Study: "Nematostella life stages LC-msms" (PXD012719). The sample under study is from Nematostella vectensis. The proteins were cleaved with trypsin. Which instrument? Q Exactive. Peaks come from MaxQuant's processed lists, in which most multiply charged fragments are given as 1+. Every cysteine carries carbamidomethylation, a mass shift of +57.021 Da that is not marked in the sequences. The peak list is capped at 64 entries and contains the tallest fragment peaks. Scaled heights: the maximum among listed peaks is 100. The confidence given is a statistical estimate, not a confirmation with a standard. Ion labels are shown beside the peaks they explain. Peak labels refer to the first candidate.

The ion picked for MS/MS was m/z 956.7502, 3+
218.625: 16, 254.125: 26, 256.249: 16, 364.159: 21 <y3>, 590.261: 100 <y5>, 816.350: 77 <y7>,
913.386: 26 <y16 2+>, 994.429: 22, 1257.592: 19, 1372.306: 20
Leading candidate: SNNPWQSGTAPTQDEPVNEPEPECGK
Estimated confidence: toss-up
Alternatives: none found
Neutral mass: 2867.229 Da